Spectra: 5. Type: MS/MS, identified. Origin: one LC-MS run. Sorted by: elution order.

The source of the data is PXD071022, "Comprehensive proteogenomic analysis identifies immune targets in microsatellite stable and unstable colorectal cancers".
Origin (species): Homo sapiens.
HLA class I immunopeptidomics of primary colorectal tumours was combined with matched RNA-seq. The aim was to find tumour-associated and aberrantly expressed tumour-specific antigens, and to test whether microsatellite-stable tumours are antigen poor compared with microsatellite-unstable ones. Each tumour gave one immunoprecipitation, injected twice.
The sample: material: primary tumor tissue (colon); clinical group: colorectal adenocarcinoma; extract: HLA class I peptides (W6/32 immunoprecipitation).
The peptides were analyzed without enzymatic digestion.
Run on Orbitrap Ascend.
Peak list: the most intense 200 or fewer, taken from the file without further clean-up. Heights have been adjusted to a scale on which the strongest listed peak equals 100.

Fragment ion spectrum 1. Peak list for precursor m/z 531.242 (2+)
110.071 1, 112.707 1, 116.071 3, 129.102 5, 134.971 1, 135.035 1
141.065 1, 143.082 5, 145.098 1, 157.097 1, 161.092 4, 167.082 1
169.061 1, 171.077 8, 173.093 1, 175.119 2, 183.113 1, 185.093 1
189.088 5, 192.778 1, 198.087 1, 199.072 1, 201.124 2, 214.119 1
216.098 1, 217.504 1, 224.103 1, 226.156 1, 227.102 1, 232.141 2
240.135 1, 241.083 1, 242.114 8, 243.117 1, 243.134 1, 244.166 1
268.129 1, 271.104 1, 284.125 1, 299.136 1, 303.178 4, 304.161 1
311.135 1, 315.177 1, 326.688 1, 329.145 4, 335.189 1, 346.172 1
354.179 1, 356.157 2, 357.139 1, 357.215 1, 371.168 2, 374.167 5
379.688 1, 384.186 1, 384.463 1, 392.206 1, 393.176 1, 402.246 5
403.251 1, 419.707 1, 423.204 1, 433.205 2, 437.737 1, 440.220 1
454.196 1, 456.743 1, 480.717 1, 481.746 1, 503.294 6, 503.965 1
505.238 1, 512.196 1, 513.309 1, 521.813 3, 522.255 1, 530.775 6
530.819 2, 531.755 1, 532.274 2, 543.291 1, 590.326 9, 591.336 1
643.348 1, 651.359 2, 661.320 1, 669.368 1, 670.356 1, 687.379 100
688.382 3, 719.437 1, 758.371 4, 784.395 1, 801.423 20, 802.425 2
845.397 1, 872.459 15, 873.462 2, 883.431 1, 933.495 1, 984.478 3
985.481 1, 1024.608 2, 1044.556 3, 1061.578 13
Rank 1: ESSPEVEER
Assignment confidence: 90%
Runners-up: -
Modifications: none | Backbone bonds with an ion: 6 of 8 | Measured neutral mass: 1060.469 Da
Fragment matches:
y1 +R	175.119
y2 +E	304.161
y3 +E	433.205
y5 +EV	661.320
y6 +P	758.371
y6^2+	379.688
y7 +S	845.397
y7^2+	423.204
b2-H2O	199.072
b5-H2O	512.196
a2	189.088
Probably mixed in: STANPSTVAGR/2 at m/z 530.77, with y2 232.141, y3 303.178, b4 374.167, y4 402.246, y5 503.294, y6 590.326, y7 687.379, y8 801.423, y9 872.459

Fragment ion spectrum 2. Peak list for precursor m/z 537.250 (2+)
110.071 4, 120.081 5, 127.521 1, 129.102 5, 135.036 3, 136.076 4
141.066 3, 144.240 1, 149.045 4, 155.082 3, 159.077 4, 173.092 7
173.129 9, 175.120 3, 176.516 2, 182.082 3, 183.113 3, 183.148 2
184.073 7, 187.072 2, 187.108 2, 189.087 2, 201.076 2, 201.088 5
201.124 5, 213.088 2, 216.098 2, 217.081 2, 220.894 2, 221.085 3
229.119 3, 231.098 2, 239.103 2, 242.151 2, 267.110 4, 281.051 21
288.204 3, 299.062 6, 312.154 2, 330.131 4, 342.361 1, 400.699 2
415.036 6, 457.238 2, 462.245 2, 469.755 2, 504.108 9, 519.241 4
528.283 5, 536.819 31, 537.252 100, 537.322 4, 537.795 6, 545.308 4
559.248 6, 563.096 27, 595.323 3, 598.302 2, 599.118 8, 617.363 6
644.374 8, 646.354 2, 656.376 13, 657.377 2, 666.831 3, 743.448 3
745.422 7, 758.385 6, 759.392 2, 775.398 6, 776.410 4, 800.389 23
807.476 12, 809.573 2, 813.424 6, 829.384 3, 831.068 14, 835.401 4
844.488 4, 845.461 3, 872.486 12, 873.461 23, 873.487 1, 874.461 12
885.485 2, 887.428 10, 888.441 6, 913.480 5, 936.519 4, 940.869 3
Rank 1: GEEYRVTGY
Assignment confidence: 90%
Runners-up: -
Modifications: none | Backbone bonds with an ion: 5 of 8 | Measured neutral mass: 1072.485 Da
Fragment matches:
y1 +Y	182.082
y2 +G	239.103
y5 +RVT	595.323
y6 +Y	758.385
y7 +E	887.428
b2 +GE	187.072
b7	835.401
a2	159.077
precursor^2+	537.252
immonium Y	136.076
y6 isotope	759.392

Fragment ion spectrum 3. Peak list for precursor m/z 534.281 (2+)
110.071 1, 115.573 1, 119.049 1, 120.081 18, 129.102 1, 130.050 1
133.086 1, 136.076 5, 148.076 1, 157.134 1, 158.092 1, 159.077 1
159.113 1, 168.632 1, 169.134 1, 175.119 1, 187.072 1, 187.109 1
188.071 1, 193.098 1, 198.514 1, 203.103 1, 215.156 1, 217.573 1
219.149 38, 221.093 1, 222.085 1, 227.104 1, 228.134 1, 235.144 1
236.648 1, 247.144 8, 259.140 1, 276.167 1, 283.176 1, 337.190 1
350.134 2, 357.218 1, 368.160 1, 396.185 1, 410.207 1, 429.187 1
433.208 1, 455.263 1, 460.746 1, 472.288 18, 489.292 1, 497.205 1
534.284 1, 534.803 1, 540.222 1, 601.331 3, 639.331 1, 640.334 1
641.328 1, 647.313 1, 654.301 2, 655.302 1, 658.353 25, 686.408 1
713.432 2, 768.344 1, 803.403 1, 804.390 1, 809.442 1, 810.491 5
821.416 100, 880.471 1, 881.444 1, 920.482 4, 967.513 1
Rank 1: FVYGEPVTR
Assignment confidence: 99%
Runners-up: -
Modifications: none | Backbone bonds with an ion: 7 of 8 | Measured neutral mass: 1066.547 Da
Fragment matches:
y1 +R	175.119
y2 +T	276.167
y4 +PV	472.288
y4^2+	236.648
y5 +E	601.331
y6 +G	658.353
y7 +Y	821.416
y8 +V	920.482
y8^2+	460.746
b2 +FV	247.144
b3 +Y	410.207
y1-NH3	158.092
y2-NH3	259.140
y4-NH3	455.263
y4-NH3^2+	228.134
y6-NH3	641.328
y7-H2O	803.403
y7-NH3	804.390
a2	219.149
int(GE-CO)	159.077
int(GE)	187.072
int(YG-CO)	193.098
int(YG)	221.093
int(EP)	227.104
int(YGE)	350.134
immonium F	120.081
immonium Y	136.076

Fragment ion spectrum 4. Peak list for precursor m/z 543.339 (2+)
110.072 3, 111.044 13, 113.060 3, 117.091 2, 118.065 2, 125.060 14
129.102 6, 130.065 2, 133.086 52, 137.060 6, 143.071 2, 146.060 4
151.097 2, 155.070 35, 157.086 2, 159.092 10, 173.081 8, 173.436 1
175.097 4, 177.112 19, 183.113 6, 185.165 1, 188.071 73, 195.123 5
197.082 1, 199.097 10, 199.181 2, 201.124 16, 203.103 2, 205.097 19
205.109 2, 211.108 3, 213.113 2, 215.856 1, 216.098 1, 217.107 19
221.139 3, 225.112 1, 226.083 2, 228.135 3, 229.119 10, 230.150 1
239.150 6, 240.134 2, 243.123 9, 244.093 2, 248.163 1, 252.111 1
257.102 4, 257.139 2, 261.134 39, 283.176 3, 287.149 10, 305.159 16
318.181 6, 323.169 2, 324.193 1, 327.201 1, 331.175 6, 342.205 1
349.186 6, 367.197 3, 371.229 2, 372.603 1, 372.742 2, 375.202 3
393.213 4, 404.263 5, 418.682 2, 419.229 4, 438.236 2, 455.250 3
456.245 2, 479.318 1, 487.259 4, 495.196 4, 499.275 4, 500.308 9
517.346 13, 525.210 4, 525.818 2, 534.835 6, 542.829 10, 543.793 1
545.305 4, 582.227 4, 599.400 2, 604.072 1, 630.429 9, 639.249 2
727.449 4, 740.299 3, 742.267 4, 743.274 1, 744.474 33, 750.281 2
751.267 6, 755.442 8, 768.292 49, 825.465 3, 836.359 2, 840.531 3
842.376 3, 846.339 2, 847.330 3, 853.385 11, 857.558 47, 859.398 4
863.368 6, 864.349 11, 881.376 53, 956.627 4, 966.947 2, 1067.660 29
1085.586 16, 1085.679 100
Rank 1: EVINLIRTK
Assignment confidence: 99%
Runners-up: -
Modifications: none | Backbone bonds with an ion: 7 of 8 | Measured neutral mass: 1084.663 Da
Fragment matches:
y2 +TK	248.163
y3 +R	404.263
y4 +I	517.346
y5 +L	630.429
y6 +N	744.474
y6^2+	372.742
y7 +I	857.558
y8 +V	956.627
b2 +EV	229.119
b3 +I	342.205
b4 +N	456.245
y1-H2O	129.102
y2-H2O	230.150
y6-NH3	727.449
y7-NH3	840.531
b2-H2O	211.108
b3-H2O	324.193
b4-H2O	438.236
a2	201.124
Probably mixed in: NENHSGELW/2 at m/z 543.24, with y1 205.097, b2 244.093, y2 318.181, b4 495.196, b5 582.227, b6 639.249, b7 768.292, y7 842.376, b8 881.376

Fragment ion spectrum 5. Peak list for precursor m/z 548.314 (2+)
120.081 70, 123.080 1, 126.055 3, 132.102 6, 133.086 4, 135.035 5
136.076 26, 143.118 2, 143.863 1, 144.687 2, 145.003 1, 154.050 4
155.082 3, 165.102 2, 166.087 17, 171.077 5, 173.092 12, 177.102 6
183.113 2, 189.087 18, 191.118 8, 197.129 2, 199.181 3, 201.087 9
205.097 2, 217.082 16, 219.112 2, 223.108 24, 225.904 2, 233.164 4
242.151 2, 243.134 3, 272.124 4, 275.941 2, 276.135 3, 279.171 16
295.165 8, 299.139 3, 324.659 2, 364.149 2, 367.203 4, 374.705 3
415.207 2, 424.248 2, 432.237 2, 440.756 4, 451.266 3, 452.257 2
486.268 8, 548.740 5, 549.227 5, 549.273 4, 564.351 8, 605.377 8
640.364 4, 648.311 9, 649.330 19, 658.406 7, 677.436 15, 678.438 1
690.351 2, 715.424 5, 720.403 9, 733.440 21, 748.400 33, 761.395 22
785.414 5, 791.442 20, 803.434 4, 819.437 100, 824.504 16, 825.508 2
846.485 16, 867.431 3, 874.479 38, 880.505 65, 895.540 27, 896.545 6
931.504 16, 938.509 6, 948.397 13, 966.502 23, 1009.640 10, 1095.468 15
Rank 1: AEAFLLRLY
Assignment confidence: 99%
Runners-up: -
Modifications: none | Backbone bonds with an ion: 6 of 8 | Measured neutral mass: 1094.613 Da
Fragment matches:
y2 +LY	295.165
y3 +R	451.266
y4 +L	564.351
y5 +L	677.436
y6 +F	824.504
y7 +A	895.540
b2 +AE	201.087
b3 +A	272.124
a2	173.092
immonium F	120.081
immonium Y	136.076
y5 isotope	678.438
y6 isotope	825.508
y7 isotope	896.545
Probably mixed in: SEFQRLLGF/2 at m/z 548.79, with y1 166.087, b2 217.082, y2 223.108, b3 364.149, y5 605.377, b5 648.311, y6 733.440, b6 761.395, b7 874.479, y7 880.505, b8 931.504